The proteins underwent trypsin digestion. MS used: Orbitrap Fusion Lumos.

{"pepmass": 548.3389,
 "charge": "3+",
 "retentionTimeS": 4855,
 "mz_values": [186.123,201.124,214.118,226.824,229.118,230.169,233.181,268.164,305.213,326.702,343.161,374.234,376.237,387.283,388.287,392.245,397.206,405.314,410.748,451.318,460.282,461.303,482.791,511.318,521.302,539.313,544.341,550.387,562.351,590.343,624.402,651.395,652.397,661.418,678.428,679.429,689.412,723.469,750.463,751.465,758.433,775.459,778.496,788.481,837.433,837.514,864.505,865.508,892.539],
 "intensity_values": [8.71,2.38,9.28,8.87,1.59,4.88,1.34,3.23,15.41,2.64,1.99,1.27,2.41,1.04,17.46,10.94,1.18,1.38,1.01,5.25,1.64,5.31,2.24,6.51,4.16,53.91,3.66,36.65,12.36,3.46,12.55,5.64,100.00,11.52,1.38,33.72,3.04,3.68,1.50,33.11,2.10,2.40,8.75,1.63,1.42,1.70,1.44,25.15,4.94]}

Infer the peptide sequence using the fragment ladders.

Taking the precursor at m/z 548.3389 with its charge of 3+, we get a neutral mass of 1641.995 Da.

For the y series, read from the C-terminus and start from water plus a proton (19.018):
y2 550.387: +531.369 = a mass that would fit K(+304.21) + V
y3 679.429: +129.042 = E
y4 778.496: +99.067 = V
y5 892.539: +114.043 = N
Between the last y ion and the whole peptide (MH+): 750.46 = an unresolved gap

b-ion series, N-terminus onward, starting at 1.007 (a proton):
b1 392.245: +391.238 = S with the terminal +304.21
b2 539.313: +147.068 = F
b3 652.397: +113.084 = L/I
b4 751.465: +99.068 = V
b5 865.508: +114.043 = N

Combined: (tmtpro)-SFLVNVE(531.369 Da). These steps give only the mass of each gap. Leu and Ile weigh the same, so both are written L.

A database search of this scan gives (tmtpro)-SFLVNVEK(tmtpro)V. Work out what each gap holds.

K(tmtpro)V weighs 531.371, for the gap of 531.369.
The peptide's calculated mass is 1641.995 Da.

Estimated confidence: 99%
Marked peaks: 550.387 y2; 679.429 y3; 778.496 y4; 892.539 y5; 392.245 b1; 539.313 b2; 652.397 b3; 751.465 b4; 865.508 b5; 661.418 y3-H2O; 544.341 y7-NH3++; 521.302 b2-H2O; 511.318 a2; 624.402 a3; 723.469 a4; 837.514 a5; 186.123 VN-CO internal; 201.124 VE-CO internal; 214.118 VN internal; 229.118 VE internal; 343.161 NVE internal; 562.351 EK(tmtpro) internal; 775.459 NVEK(tmtpro) internal; 305.213 tag ion